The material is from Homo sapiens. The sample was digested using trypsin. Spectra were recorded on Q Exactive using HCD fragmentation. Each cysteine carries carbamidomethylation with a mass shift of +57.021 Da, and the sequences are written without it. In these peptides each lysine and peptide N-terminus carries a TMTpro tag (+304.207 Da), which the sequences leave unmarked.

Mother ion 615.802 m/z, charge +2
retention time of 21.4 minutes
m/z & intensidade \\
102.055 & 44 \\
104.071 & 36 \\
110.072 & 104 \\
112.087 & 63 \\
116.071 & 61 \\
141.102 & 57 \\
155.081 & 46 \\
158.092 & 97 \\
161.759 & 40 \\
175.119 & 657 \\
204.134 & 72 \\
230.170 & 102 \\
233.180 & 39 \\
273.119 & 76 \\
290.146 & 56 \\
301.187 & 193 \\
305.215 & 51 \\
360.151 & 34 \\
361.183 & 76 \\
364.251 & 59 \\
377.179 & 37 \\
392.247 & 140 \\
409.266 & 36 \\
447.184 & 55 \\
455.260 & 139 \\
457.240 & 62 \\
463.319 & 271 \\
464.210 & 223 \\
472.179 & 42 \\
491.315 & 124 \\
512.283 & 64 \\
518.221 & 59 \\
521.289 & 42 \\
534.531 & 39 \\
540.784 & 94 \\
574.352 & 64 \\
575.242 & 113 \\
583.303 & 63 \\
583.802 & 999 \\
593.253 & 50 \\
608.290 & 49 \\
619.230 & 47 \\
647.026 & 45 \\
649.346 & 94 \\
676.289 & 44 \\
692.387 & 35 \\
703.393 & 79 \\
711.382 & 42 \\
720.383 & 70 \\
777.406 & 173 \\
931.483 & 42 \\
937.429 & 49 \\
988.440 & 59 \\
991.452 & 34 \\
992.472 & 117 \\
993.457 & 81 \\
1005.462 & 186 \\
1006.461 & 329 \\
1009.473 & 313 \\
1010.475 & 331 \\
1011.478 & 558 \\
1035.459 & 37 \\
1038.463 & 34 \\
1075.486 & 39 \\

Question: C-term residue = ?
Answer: Arginine, written R.

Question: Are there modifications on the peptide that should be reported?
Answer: Yes, modified as follows: oxidation on M3.

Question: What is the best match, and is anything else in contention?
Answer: SVM(ox)ESSDR (confidence 99%)

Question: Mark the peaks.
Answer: 102.055: immonium E; 112.087: immonium R-NH3; 158.092: y1-NH3; 175.119: y1; 273.119: y2-NH3; 290.146: y2; 305.215: cleaved tag; 360.151: y3-NH3; 364.251: a1; 377.179: y3; 392.247: b1; 447.184: y4-NH3; 463.319: a2; 464.210: y4; 491.315: b2; 574.352: b3-CH4SO; 575.242: y5-H2O; 583.802: prec-CH4SO++; 593.253: y5; 676.289: y6-CH4SO; 703.393: b4-CH4SO

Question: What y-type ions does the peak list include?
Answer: y1, y2, y3, y4 and y5.

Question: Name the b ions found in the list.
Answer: b1 and b2.